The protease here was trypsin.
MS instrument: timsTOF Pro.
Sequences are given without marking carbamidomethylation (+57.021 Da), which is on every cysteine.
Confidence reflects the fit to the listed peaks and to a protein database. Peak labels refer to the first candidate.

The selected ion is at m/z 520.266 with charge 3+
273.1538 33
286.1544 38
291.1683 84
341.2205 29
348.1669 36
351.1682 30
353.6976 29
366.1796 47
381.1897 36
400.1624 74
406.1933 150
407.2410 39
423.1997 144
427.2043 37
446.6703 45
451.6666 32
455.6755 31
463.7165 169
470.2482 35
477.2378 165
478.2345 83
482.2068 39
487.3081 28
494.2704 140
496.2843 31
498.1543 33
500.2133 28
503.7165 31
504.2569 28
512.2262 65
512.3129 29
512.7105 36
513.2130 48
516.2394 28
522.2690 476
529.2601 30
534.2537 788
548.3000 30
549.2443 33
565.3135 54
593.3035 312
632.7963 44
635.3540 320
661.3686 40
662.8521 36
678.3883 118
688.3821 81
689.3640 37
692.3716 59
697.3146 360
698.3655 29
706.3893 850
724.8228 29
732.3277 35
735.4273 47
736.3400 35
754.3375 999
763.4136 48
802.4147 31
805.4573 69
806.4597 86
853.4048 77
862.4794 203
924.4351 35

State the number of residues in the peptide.
Peptide length = 16 residues.

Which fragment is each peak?
y3-H2O at 273.1538 | y3 at 291.1683 | int GVLA at 341.2205 | b3-H2O at 348.1669 | b7^2+ at 353.6976 | b3 at 366.1796 | y4 at 406.1933 | int HGVL at 407.2410 | b4 at 423.1997 | y9^2+ at 427.2043 | y5 at 477.2378 | a5 at 494.2704 | b5-H2O at 504.2569 | y6-H2O at 516.2394 | b5 at 522.2690 | y6 at 534.2537 | b6 at 635.3540 | b7-H2O at 688.3821 | y7 at 697.3146 | b7 at 706.3893 | y8 at 754.3375 | b8 at 805.4573 | y9 at 853.4048 | b9 at 862.4794 | y10 at 924.4351

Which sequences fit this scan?
#1 LDHGVLAVGYGADSGK | 99%

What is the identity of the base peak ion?
The identity of the m/z 754.3375 peak is y8: the last 8 residues (GYGADSGK), charge 1+.

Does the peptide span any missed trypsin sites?
None were missed.

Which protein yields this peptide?
Cathepsin L (IZO911_LOCUS6457, A0A813WN91, Adineta steineri), residues 308 to 323 (not unique: other genes encoding it, 5).